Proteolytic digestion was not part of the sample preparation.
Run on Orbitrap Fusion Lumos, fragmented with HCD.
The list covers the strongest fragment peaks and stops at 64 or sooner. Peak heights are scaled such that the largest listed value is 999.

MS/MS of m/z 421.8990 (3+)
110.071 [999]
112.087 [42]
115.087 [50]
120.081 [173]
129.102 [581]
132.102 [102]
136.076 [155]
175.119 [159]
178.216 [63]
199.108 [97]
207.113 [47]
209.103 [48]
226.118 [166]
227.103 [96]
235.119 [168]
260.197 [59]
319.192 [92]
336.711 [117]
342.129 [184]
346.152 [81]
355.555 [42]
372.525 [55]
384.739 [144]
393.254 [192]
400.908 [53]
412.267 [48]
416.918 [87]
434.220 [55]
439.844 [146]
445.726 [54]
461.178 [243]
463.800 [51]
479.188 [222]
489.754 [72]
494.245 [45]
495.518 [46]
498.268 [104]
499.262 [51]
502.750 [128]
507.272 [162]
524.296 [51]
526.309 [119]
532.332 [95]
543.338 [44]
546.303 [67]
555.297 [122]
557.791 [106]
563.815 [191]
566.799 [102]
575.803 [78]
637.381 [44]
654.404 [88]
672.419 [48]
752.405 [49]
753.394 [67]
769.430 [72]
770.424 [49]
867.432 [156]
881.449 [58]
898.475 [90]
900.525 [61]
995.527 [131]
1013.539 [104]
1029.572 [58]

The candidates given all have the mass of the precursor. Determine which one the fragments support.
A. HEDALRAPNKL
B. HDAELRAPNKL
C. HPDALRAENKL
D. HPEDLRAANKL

HPEDLRAANKL, choice D. The matched b and y ions number 6 for A, 6 for B, 8 for C and 13 for D.

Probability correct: 99%
What each peak is: 110.071 = Imm-H | 112.087 = Imm-R-NH3 | 132.102 = y1 | 199.108 = int. PE-CO | 227.103 = int. PE | 235.119 = b2 | 260.197 = y2 | 336.711 = y6^2 | 342.129 = int. PED | 346.152 = b3-H2O | 384.739 = y7-NH3^2 | 393.254 = y7^2 | 412.267 = int. LRAA | 445.726 = b8^2 | 461.178 = b4-H2O | 479.188 = b4 | 502.750 = b9^2 | 555.297 = y10-NH3^2 | 557.791 = b10-H2O^2 | 563.815 = y10^2 | 566.799 = b10^2 | 672.419 = y6 | 900.525 = y8 | 1029.572 = y9